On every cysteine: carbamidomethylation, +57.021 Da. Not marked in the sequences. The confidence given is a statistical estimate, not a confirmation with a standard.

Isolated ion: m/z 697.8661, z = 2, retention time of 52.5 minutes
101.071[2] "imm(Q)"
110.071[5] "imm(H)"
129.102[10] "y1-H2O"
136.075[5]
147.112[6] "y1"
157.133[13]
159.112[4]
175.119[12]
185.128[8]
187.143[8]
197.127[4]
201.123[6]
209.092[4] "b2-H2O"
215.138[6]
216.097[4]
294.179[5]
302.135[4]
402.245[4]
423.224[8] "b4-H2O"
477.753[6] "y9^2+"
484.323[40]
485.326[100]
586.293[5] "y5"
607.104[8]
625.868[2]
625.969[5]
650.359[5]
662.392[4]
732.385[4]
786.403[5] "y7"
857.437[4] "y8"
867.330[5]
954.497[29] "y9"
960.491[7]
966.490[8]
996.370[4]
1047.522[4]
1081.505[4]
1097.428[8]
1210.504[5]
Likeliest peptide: EPLTPASLSSQHK
How sure: fairly confident, 90%
Molecular formula: C60H99N17O21; Theoretical neutral mass: 1393.7201 Da; Precursor error: -1.8 ppm; Intensity explained: 22%; Cleavages seen: 5 of 12; Observed mass: 1393.718 Da; Residues the ladder does not order: E1-T4, S7-L8, S9-H12

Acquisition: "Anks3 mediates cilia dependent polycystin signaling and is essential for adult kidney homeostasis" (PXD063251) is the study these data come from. Species of origin: Mus musculus. Proteins were cut into peptides with trypsin. Which instrument? Q Exactive Plus.